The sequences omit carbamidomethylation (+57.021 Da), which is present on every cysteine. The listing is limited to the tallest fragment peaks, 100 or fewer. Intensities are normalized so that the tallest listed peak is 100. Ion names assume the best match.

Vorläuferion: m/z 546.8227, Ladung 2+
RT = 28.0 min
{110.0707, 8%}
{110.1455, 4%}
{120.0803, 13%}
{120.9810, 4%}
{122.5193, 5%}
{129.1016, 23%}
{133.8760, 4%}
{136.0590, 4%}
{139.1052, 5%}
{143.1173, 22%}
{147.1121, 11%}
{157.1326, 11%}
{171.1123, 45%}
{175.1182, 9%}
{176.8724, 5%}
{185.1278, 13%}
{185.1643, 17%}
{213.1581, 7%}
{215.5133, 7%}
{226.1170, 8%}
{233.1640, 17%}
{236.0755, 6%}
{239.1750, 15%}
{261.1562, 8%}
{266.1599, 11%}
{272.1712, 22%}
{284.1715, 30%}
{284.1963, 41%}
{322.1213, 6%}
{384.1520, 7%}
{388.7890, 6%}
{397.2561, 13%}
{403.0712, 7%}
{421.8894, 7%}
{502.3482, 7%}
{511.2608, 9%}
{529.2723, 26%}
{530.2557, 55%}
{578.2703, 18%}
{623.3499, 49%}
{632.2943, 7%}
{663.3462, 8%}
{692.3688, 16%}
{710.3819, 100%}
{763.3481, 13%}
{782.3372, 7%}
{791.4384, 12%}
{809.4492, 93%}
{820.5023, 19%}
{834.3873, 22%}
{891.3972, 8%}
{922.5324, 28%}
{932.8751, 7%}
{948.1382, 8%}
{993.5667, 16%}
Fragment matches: 147.11 y1; 284.17 y2; 397.26 y3; 623.35 y5; 710.38 y6; 809.45 y7; 922.53 y8; 993.57 y9; 171.11 b2; 284.20 b3; 129.10 y1-H2O; 266.16 y2-H2O; 692.37 y6-H2O; 791.44 y7-H2O; 143.12 a2; 157.13 int. AI-CO; 185.13 int. AI; 185.16 int. IV-CO; 213.16 int. IV; 110.07 imm H
Putative IDs:
#1 VAIVSPELHK (very strong)
Precursor error: -2.8 ppm
Bond coverage: 8 of 9
Protein: Phosphodiesterase (Fjoh_0351, A5FN29)
Location: 164-173
Species: Flavobacterium johnsoniae
Measured neutral mass: 1091.631 Da

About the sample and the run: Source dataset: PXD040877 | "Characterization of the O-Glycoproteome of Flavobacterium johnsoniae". Biological source: Flavobacterium johnsoniae UW101. Recorded for this sample: strain: UW101; extract: SDS-PAGE gel bands, trypsin digest. Enzyme: trypsin. Measured on Orbitrap Fusion Lumos.